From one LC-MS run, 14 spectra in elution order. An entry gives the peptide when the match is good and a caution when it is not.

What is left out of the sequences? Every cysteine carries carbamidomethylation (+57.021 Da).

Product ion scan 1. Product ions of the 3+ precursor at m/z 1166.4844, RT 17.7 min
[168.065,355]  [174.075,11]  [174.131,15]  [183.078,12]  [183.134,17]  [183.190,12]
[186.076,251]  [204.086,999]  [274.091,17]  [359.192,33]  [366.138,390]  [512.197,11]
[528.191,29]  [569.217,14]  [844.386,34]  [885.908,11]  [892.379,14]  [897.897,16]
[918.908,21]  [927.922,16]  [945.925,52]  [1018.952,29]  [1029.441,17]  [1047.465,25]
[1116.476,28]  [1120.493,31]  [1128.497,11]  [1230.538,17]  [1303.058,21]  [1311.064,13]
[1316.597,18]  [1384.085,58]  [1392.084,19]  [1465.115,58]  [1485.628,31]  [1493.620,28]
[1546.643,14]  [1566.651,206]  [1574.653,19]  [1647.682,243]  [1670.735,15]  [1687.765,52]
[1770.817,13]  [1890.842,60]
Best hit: NASVSISHNSCTAPDK plus an N-glycan of composition HexNAc5Hex4Fuc1 (+1809.666 Da), site not determined (prob. 0.90)
Identified fragments:
[168.065,355] [HexNAc-2H2O]  [174.075,11] [?]  [174.131,15] [?]  [183.078,12] [?]  [183.134,17] [?]  [183.190,12] [?]
[186.076,251] [HexNAc-H2O]  [204.086,999] [HexNAc]  [274.091,17] [?]  [359.192,33] [y3]  [366.138,390] [HexHexNAc]  [512.197,11] [HexHexNAcFuc]
[528.191,29] [Hex2HexNAc]  [569.217,14] [?]  [844.386,34] [Y0 2+]  [885.908,11] [?]  [892.379,14] [y8]  [897.897,16] [?]
[918.908,21] [?]  [927.922,16] [?]  [945.925,52] [Y1 2+]  [1018.952,29] [Y1+Fuc 2+]  [1029.441,17] [y9]  [1047.465,25] [Y2 2+]
[1116.476,28] [y10]  [1120.493,31] [Y2+Fuc 2+]  [1128.497,11] [Y3 2+]  [1230.538,17] [?]  [1303.058,21] [?]  [1311.064,13] [?]
[1316.597,18] [y12]  [1384.085,58] [?]  [1392.084,19] [?]  [1465.115,58] [?]  [1485.628,31] [?]  [1493.620,28] [?]
[1546.643,14] [?]  [1566.651,206] [?]  [1574.653,19] [?]  [1647.682,243] [?]  [1670.735,15] [?]  [1687.765,52] [Y0]
[1770.817,13] [?]  [1890.842,60] [Y1]

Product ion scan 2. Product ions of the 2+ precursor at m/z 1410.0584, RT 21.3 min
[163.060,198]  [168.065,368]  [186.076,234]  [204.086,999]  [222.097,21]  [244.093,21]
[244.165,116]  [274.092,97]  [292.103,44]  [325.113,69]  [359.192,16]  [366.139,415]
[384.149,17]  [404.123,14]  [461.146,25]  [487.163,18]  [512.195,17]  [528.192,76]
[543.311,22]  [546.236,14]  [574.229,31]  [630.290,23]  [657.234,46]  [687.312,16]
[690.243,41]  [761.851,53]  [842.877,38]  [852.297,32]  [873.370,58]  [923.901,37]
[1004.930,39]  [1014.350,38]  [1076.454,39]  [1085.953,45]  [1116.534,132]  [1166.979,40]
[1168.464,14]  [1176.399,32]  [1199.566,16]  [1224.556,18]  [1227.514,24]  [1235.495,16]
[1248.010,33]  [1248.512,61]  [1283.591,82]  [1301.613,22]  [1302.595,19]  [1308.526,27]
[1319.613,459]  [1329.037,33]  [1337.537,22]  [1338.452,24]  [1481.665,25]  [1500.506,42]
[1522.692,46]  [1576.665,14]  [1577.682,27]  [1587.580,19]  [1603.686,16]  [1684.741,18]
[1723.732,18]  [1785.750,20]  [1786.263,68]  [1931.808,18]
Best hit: NECGILADPK carrying about 1703 Da of N-glycan of unsettled composition (prob. 0.90)
Identified fragments:
[163.060,198] [?]  [168.065,368] [HexNAc-2H2O]  [186.076,234] [HexNAc-H2O]  [204.086,999] [HexNAc]  [222.097,21] [?]  [244.093,21] [b2]
[244.165,116] [y2]  [274.092,97] [?]  [292.103,44] [?]  [325.113,69] [?]  [359.192,16] [y3]  [366.139,415] [HexHexNAc]
[384.149,17] [?]  [404.123,14] [b3]  [461.146,25] [b4]  [487.163,18] [?]  [512.195,17] [?]  [528.192,76] [Hex2HexNAc]
[543.311,22] [y5]  [546.236,14] [a5]  [574.229,31] [b5]  [630.290,23] [?]  [657.234,46] [?]  [687.312,16] [b6]
[690.243,41] [?]  [761.851,53] [Y2 2+]  [842.877,38] [Y3 2+]  [852.297,32] [?]  [873.370,58] [b8]  [923.901,37] [Y4 2+]
[1004.930,39] [Y5 2+]  [1014.350,38] [?]  [1076.454,39] [?]  [1085.953,45] [?]  [1116.534,132] [Y0]  [1166.979,40] [?]
[1168.464,14] [?]  [1176.399,32] [?]  [1199.566,16] [?]  [1224.556,18] [?]  [1227.514,24] [?]  [1235.495,16] [?]
[1248.010,33] [?]  [1248.512,61] [?]  [1283.591,82] [?]  [1301.613,22] [?]  [1302.595,19] [?]  [1308.526,27] [?]
[1319.613,459] [Y1]  [1329.037,33] [?]  [1337.537,22] [?]  [1338.452,24] [?]  [1481.665,25] [?]  [1500.506,42] [?]
[1522.692,46] [Y2]  [1576.665,14] [?]  [1577.682,27] [?]  [1587.580,19] [?]  [1603.686,16] [?]  [1684.741,18] [Y3]
[1723.732,18] [?]  [1785.750,20] [?]  [1786.263,68] [?]  [1931.808,18] [?]

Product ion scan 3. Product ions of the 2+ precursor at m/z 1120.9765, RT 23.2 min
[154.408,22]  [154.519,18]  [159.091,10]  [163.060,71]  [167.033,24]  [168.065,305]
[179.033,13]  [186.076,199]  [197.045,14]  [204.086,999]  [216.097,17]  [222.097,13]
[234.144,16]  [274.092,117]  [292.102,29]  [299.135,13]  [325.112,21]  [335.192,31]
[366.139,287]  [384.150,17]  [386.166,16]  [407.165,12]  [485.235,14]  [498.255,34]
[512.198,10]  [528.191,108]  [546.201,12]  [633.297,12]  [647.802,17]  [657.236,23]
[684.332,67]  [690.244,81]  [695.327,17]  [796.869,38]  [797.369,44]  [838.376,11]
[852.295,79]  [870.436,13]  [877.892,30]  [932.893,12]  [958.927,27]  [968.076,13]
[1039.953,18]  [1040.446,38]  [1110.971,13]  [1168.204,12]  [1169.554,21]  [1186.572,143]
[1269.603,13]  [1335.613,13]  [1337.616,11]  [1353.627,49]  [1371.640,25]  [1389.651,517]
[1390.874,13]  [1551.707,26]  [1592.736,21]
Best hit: NTTSVWYTSK with an N-glycan of about 1054 Da, composition not settled (prob. 0.90)
Identified fragments:
[154.408,22] [?]  [154.519,18] [?]  [159.091,10] [immonium W]  [163.060,71] [?]  [167.033,24] [?]  [168.065,305] [HexNAc-2H2O]
[179.033,13] [?]  [186.076,199] [HexNAc-H2O]  [197.045,14] [?]  [204.086,999] [HexNAc]  [216.097,17] [b2]  [222.097,13] [?]
[234.144,16] [y2]  [274.092,117] [?]  [292.102,29] [?]  [299.135,13] [b3-H2O]  [325.112,21] [?]  [335.192,31] [y3]
[366.139,287] [HexHexNAc]  [384.150,17] [?]  [386.166,16] [b4-H2O]  [407.165,12] [?]  [485.235,14] [b5-H2O]  [498.255,34] [y4]
[512.198,10] [?]  [528.191,108] [Hex2HexNAc]  [546.201,12] [?]  [633.297,12] [?]  [647.802,17] [?]  [657.236,23] [?]
[684.332,67] [y5]  [690.244,81] [?]  [695.327,17] [Y1 2+]  [796.869,38] [Y2 2+]  [797.369,44] [Y2 2+ M+1]  [838.376,11] [?]
[852.295,79] [?]  [870.436,13] [y7]  [877.892,30] [Y3 2+]  [932.893,12] [?]  [958.927,27] [Y4 2+]  [968.076,13] [?]
[1039.953,18] [Y5 2+]  [1040.446,38] [Y5 2+ M+1]  [1110.971,13] [?]  [1168.204,12] [?]  [1169.554,21] [?]  [1186.572,143] [Y0]
[1269.603,13] [?]  [1335.613,13] [?]  [1337.616,11] [?]  [1353.627,49] [?]  [1371.640,25] [?]  [1389.651,517] [Y1]
[1390.874,13] [?]  [1551.707,26] [?]  [1592.736,21] [Y2]

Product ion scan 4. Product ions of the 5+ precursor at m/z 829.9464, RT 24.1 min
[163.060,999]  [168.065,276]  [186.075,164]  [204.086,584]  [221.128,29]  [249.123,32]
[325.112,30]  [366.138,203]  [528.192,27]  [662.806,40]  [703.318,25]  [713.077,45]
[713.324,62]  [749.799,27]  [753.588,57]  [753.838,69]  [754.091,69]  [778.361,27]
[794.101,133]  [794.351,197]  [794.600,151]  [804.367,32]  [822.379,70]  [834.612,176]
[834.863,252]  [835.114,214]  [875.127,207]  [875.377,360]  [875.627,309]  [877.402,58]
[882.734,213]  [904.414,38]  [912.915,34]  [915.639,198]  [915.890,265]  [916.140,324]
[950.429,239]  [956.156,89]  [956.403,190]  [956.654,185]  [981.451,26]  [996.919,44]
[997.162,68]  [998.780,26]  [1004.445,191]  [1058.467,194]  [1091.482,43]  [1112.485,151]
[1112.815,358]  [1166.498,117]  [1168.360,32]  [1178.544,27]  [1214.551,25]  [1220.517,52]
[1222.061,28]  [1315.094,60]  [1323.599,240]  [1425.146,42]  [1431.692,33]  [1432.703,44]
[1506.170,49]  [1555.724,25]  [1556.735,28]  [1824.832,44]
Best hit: not identified

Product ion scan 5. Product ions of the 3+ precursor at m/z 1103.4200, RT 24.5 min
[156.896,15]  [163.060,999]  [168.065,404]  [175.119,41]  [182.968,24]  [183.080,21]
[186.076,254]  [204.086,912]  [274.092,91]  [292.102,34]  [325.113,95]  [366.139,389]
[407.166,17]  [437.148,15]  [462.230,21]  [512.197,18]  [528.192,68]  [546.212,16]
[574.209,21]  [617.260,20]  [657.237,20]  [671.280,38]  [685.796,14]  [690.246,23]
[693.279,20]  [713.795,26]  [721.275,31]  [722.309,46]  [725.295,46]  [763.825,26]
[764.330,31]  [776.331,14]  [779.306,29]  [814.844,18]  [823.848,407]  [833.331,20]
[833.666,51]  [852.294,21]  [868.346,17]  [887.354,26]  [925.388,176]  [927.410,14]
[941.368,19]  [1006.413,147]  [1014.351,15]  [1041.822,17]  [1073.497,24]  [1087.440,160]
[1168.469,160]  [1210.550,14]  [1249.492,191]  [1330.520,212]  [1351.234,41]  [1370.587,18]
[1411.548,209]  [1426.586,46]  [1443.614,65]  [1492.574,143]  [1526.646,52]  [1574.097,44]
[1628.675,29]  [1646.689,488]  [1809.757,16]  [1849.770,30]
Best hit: no peptide assigned

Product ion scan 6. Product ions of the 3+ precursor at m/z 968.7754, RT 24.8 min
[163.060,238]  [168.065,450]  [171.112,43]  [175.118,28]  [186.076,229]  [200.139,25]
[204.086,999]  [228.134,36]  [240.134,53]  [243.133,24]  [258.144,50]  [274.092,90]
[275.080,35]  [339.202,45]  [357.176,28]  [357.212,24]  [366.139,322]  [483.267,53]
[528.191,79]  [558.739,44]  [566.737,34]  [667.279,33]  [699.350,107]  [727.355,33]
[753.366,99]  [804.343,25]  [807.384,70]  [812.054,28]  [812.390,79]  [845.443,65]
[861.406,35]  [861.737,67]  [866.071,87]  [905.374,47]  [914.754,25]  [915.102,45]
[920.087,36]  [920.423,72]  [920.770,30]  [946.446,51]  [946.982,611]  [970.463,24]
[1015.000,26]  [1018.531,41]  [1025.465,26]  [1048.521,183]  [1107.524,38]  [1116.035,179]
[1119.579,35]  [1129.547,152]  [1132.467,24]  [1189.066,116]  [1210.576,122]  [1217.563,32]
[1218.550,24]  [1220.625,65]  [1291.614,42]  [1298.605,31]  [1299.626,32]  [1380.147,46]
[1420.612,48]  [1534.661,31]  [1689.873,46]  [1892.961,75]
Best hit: VASVININPNTTHSTGSCR, glycosylated (about 876 Da of glycan, composition uncertain) (prob. 0.90)
Identified fragments:
[163.060,238] [?]  [168.065,450] [HexNAc-2H2O]  [171.112,43] [b2]  [175.118,28] [y1]  [186.076,229] [HexNAc-H2O]  [200.139,25] [IN-CO internal]
[204.086,999] [HexNAc]  [228.134,36] [IN internal]  [240.134,53] [b3-H2O]  [243.133,24] [?]  [258.144,50] [b3]  [274.092,90] [?]
[275.080,35] [?]  [339.202,45] [b4-H2O]  [357.176,28] [?]  [357.212,24] [b4]  [366.139,322] [HexHexNAc]  [483.267,53] [?]
[528.191,79] [Hex2HexNAc]  [558.739,44] [?]  [566.737,34] [?]  [667.279,33] [y6]  [699.350,107] [?]  [727.355,33] [?]
[753.366,99] [?]  [804.343,25] [y7]  [807.384,70] [?]  [812.054,28] [Y2 3+]  [812.390,79] [Y2 3+ M+1]  [845.443,65] [?]
[861.406,35] [?]  [861.737,67] [?]  [866.071,87] [Y3 3+]  [905.374,47] [?]  [914.754,25] [?]  [915.102,45] [?]
[920.087,36] [Y4 3+]  [920.423,72] [Y4 3+ M+1]  [920.770,30] [?]  [946.446,51] [?]  [946.982,611] [?]  [970.463,24] [?]
[1015.000,26] [?]  [1018.531,41] [?]  [1025.465,26] [?]  [1048.521,183] [?]  [1107.524,38] [?]  [1116.035,179] [Y1 2+]
[1119.579,35] [?]  [1129.547,152] [?]  [1132.467,24] [?]  [1189.066,116] [Y1+Fuc 2+]  [1210.576,122] [?]  [1217.563,32] [?]
[1218.550,24] [?]  [1220.625,65] [?]  [1291.614,42] [?]  [1298.605,31] [Y3 2+]  [1299.626,32] [?]  [1380.147,46] [?]
[1420.612,48] [?]  [1534.661,31] [?]  [1689.873,46] [?]  [1892.961,75] [?]

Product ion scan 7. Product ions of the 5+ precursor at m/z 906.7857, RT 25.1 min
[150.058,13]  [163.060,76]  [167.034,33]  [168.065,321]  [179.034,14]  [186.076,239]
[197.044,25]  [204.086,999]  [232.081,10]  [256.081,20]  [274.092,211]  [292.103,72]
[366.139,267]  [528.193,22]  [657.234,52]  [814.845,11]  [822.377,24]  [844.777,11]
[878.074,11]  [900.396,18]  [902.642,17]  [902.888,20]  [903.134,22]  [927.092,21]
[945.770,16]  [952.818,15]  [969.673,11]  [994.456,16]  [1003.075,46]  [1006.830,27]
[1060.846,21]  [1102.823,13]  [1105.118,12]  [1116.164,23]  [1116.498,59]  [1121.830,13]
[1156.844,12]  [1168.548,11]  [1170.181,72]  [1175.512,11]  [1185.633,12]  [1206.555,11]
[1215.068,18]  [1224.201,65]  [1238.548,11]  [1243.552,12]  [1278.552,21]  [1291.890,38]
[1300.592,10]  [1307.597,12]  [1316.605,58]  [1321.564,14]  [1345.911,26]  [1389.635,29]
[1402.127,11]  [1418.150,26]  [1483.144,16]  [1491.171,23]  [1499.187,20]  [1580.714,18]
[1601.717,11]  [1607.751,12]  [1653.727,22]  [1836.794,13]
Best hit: no peptide assigned

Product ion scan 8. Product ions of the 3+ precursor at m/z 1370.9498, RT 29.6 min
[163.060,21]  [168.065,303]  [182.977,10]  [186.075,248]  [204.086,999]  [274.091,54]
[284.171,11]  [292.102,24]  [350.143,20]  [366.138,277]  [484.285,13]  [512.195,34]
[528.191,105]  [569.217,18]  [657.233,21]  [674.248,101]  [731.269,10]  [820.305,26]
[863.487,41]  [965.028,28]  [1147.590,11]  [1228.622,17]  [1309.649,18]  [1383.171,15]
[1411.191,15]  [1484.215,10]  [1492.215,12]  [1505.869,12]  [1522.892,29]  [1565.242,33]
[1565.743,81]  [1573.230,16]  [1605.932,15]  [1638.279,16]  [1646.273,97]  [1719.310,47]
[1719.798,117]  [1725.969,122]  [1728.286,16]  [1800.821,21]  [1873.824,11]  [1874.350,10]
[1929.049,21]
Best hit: unassigned

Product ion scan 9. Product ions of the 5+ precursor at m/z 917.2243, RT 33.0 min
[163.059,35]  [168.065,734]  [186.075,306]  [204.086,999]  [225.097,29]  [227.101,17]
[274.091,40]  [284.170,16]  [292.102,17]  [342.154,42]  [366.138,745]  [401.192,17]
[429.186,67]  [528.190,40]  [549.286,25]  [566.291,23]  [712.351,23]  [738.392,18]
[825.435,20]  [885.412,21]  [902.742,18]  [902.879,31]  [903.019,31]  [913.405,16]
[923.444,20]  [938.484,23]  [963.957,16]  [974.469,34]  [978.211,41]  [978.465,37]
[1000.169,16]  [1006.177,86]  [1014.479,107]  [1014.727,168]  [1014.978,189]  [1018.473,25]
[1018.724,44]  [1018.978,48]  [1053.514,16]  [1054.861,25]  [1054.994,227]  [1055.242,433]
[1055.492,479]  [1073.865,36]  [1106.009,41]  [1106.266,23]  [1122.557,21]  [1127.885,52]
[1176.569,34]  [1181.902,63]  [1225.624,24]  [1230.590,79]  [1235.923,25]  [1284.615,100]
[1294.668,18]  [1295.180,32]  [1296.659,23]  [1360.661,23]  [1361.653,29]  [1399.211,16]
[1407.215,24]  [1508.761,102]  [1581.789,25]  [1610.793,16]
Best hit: FGHSPLVNLTGGLSHASDVVLYHQHK, glycosylated (about 1769 Da of glycan, composition uncertain) (prob. 0.90)
Identified fragments:
[163.059,35] [?]  [168.065,734] [HexNAc-2H2O]  [186.075,306] [HexNAc-H2O]  [204.086,999] [HexNAc]  [225.097,29] [HS internal]  [227.101,17] [?]
[274.091,40] [?]  [284.170,16] [y2]  [292.102,17] [?]  [342.154,42] [b3]  [366.138,745] [HexHexNAc]  [401.192,17] [a4]
[429.186,67] [b4]  [528.190,40] [Hex2HexNAc]  [549.286,25] [y4]  [566.291,23] [?]  [712.351,23] [y5]  [738.392,18] [b7]
[825.435,20] [y6]  [885.412,21] [?]  [902.742,18] [?]  [902.879,31] [?]  [903.019,31] [?]  [913.405,16] [?]
[923.444,20] [?]  [938.484,23] [Y0 3+]  [963.957,16] [?]  [974.469,34] [?]  [978.211,41] [?]  [978.465,37] [?]
[1000.169,16] [?]  [1006.177,86] [Y1 3+]  [1014.479,107] [?]  [1014.727,168] [?]  [1014.978,189] [?]  [1018.473,25] [?]
[1018.724,44] [?]  [1018.978,48] [?]  [1053.514,16] [?]  [1054.861,25] [Y1+Fuc 3+]  [1054.994,227] [?]  [1055.242,433] [?]
[1055.492,479] [?]  [1073.865,36] [Y2 3+]  [1106.009,41] [?]  [1106.266,23] [?]  [1122.557,21] [Y2+Fuc 3+]  [1127.885,52] [Y3 3+]
[1176.569,34] [?]  [1181.902,63] [Y4 3+]  [1225.624,24] [y10]  [1230.590,79] [?]  [1235.923,25] [Y5 3+]  [1284.615,100] [?]
[1294.668,18] [?]  [1295.180,32] [?]  [1296.659,23] [y11]  [1360.661,23] [?]  [1361.653,29] [?]  [1399.211,16] [?]
[1407.215,24] [Y0 2+]  [1508.761,102] [Y1 2+]  [1581.789,25] [Y1+Fuc 2+]  [1610.793,16] [?]

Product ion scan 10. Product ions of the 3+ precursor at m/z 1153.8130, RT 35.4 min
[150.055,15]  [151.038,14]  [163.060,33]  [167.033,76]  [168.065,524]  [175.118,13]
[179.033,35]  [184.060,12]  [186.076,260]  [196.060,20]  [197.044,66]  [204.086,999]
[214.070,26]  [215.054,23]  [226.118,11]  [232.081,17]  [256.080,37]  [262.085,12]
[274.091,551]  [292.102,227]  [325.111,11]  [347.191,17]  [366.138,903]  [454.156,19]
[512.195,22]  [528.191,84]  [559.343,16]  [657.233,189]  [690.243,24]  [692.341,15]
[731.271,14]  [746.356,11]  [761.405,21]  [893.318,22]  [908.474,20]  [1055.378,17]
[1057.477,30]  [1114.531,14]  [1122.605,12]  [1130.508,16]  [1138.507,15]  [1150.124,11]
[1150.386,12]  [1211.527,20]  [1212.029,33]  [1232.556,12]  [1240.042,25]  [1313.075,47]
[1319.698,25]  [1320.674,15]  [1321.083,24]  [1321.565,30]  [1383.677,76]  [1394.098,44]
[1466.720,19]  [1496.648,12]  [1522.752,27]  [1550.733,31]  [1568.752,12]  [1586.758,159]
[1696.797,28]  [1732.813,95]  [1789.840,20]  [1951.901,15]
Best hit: NM[+15.9949]TLFSDLVAEK carrying about 2076 Da of N-glycan of unsettled composition (prob. 0.90)
Identified fragments:
[150.055,15] [?]  [151.038,14] [?]  [163.060,33] [?]  [167.033,76] [?]  [168.065,524] [HexNAc-2H2O]  [175.118,13] [?]
[179.033,35] [?]  [184.060,12] [?]  [186.076,260] [HexNAc-H2O]  [196.060,20] [?]  [197.044,66] [?]  [204.086,999] [HexNAc]
[214.070,26] [?]  [215.054,23] [?]  [226.118,11] [?]  [232.081,17] [?]  [256.080,37] [?]  [262.085,12] [b2]
[274.091,551] [NeuAc-H2O]  [292.102,227] [NeuAc]  [325.111,11] [?]  [347.191,17] [y3]  [366.138,903] [HexHexNAc]  [454.156,19] [?]
[512.195,22] [?]  [528.191,84] [Hex2HexNAc]  [559.343,16] [y5]  [657.233,189] [HexHexNAcNeuAc]  [690.243,24] [?]  [692.341,15] [Y0 2+]
[731.271,14] [?]  [746.356,11] [?]  [761.405,21] [y7]  [893.318,22] [?]  [908.474,20] [y8]  [1055.378,17] [?]
[1057.477,30] [Y4 2+]  [1114.531,14] [?]  [1122.605,12] [y10]  [1130.508,16] [?]  [1138.507,15] [Y5 2+]  [1150.124,11] [?]
[1150.386,12] [?]  [1211.527,20] [?]  [1212.029,33] [?]  [1232.556,12] [?]  [1240.042,25] [?]  [1313.075,47] [?]
[1319.698,25] [?]  [1320.674,15] [?]  [1321.083,24] [?]  [1321.565,30] [?]  [1383.677,76] [Y0]  [1394.098,44] [?]
[1466.720,19] [?]  [1496.648,12] [?]  [1522.752,27] [?]  [1550.733,31] [?]  [1568.752,12] [?]  [1586.758,159] [Y1]
[1696.797,28] [?]  [1732.813,95] [?]  [1789.840,20] [Y2]  [1951.901,15] [Y3]

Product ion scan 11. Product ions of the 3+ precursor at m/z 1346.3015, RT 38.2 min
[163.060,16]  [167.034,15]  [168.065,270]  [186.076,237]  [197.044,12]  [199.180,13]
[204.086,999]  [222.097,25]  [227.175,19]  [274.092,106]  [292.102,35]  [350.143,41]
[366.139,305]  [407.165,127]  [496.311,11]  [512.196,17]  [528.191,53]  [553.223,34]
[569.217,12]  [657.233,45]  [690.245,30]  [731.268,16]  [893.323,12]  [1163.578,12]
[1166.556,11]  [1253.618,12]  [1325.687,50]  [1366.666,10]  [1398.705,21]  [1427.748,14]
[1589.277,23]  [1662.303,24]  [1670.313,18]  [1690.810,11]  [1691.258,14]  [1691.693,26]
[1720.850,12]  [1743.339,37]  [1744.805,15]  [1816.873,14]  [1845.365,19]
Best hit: none found

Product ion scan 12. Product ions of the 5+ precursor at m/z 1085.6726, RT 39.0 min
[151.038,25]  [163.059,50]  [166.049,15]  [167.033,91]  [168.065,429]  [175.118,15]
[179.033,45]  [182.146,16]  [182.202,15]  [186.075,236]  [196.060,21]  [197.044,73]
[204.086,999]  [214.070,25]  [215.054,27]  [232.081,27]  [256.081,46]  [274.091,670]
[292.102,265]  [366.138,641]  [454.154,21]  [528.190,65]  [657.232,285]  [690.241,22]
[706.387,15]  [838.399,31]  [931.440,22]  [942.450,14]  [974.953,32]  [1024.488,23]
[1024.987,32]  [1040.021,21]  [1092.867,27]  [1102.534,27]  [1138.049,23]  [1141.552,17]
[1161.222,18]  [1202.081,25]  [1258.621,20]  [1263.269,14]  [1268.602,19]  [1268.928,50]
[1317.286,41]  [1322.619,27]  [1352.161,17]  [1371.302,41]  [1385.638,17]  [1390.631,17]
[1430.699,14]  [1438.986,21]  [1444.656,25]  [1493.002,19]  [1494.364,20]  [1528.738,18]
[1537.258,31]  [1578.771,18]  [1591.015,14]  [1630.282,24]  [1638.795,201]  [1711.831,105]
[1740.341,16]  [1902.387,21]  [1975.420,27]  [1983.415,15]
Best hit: VN[+2350.8304]GTWLQAGVVSWGEGCAQPNRPGIYTR (prob. 0.90)
Identified fragments:
[151.038,25] [?]  [163.059,50] [?]  [166.049,15] [?]  [167.033,91] [?]  [168.065,429] [HexNAc-2H2O]  [175.118,15] [y1]
[179.033,45] [?]  [182.146,16] [?]  [182.202,15] [?]  [186.075,236] [HexNAc-H2O]  [196.060,21] [?]  [197.044,73] [?]
[204.086,999] [HexNAc]  [214.070,25] [?]  [215.054,27] [?]  [232.081,27] [?]  [256.081,46] [?]  [274.091,670] [NeuAc-H2O]
[292.102,265] [NeuAc]  [366.138,641] [HexHexNAc]  [454.154,21] [?]  [528.190,65] [Hex2HexNAc]  [657.232,285] [HexHexNAcNeuAc]  [690.241,22] [?]
[706.387,15] [y6]  [838.399,31] [y15 2+]  [931.440,22] [y16 2+]  [942.450,14] [?]  [974.953,32] [y17 2+]  [1024.488,23] [y18 2+]
[1024.987,32] [y18 2+ M+1]  [1040.021,21] [?]  [1092.867,27] [Y1 3+]  [1102.534,27] [y20 2+]  [1138.049,23] [y21 2+]  [1141.552,17] [Y1+Fuc 3+]
[1161.222,18] [?]  [1202.081,25] [y22 2+]  [1258.621,20] [y23 2+]  [1263.269,14] [?]  [1268.602,19] [Y4 3+]  [1268.928,50] [Y4 3+ M+1]
[1317.286,41] [?]  [1322.619,27] [Y5 3+]  [1352.161,17] [?]  [1371.302,41] [?]  [1385.638,17] [?]  [1390.631,17] [?]
[1430.699,14] [y26 2+]  [1438.986,21] [?]  [1444.656,25] [?]  [1493.002,19] [?]  [1494.364,20] [?]  [1528.738,18] [?]
[1537.258,31] [Y0 2+]  [1578.771,18] [?]  [1591.015,14] [?]  [1630.282,24] [?]  [1638.795,201] [Y1 2+]  [1711.831,105] [Y1+Fuc 2+]
[1740.341,16] [Y2 2+]  [1902.387,21] [Y4 2+]  [1975.420,27] [?]  [1983.415,15] [Y5 2+]

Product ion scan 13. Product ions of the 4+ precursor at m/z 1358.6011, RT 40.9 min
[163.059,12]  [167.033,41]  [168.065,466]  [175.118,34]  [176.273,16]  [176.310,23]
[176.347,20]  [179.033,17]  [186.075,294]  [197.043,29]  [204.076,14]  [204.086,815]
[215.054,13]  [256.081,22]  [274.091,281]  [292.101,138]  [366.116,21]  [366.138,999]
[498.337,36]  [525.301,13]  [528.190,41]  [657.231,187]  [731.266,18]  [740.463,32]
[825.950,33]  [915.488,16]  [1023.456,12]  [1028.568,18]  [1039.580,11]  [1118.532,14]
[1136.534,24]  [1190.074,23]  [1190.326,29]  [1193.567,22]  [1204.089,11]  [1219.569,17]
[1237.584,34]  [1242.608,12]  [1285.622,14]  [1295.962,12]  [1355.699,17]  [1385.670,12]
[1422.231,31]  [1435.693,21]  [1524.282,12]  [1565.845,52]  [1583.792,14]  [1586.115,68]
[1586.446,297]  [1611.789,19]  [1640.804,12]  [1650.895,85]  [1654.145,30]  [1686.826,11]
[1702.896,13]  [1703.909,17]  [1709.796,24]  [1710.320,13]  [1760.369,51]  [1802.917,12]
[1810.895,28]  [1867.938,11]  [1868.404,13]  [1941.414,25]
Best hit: not identified

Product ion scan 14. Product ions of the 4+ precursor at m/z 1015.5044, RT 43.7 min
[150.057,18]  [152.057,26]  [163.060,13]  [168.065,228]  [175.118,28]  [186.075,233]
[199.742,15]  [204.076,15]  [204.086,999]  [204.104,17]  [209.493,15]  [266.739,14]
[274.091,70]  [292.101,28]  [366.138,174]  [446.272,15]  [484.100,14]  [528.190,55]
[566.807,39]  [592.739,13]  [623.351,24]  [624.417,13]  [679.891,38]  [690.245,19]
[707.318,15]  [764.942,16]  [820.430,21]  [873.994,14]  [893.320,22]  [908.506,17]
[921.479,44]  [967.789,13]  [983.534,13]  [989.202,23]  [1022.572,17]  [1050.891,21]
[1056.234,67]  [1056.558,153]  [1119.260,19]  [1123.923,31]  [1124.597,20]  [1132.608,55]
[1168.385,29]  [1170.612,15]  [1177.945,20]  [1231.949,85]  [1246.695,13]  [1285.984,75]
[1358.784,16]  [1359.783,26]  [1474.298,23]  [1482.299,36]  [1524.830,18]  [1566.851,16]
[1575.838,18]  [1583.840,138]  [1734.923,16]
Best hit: LSLHRPALEDLLLGSEANLTCTLTGLR carrying about 1095 Da of N-glycan of unsettled composition (prob. 0.90)
Identified fragments:
[150.057,18] [?]  [152.057,26] [?]  [163.060,13] [?]  [168.065,228] [HexNAc-2H2O]  [175.118,28] [y1]  [186.075,233] [HexNAc-H2O]
[199.742,15] [?]  [204.076,15] [?]  [204.086,999] [HexNAc]  [204.104,17] [?]  [209.493,15] [?]  [266.739,14] [?]
[274.091,70] [?]  [292.101,28] [?]  [366.138,174] [HexHexNAc]  [446.272,15] [y4]  [484.100,14] [?]  [528.190,55] [Hex2HexNAc]
[566.807,39] [b10 2+]  [592.739,13] [?]  [623.351,24] [b11 2+]  [624.417,13] [?]  [679.891,38] [b12 2+]  [690.245,19] [?]
[707.318,15] [?]  [764.942,16] [b14 2+]  [820.430,21] [y7]  [873.994,14] [?]  [893.320,22] [?]  [908.506,17] [b17 2+]
[921.479,44] [y8]  [967.789,13] [?]  [983.534,13] [?]  [989.202,23] [?]  [1022.572,17] [?]  [1050.891,21] [?]
[1056.234,67] [Y1 3+]  [1056.558,153] [?]  [1119.260,19] [?]  [1123.923,31] [Y2 3+]  [1124.597,20] [?]  [1132.608,55] [b10]
[1168.385,29] [?]  [1170.612,15] [y22-NH3 2+]  [1177.945,20] [Y3 3+]  [1231.949,85] [Y4 3+]  [1246.695,13] [?]  [1285.984,75] [Y5 3+]
[1358.784,16] [b12]  [1359.783,26] [b12 M+1]  [1474.298,23] [?]  [1482.299,36] [Y0 2+]  [1524.830,18] [?]  [1566.851,16] [?]
[1575.838,18] [?]  [1583.840,138] [Y1 2+]  [1734.923,16] [?]

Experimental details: Proteins digested either in solution (ISD) or by protein aggregation capture (PAC); optional plasma pretreatments coded SMSC and RPR; LC-MS/MS proteomics. The protease here was trypsin. Method used for fragmentation: HCD.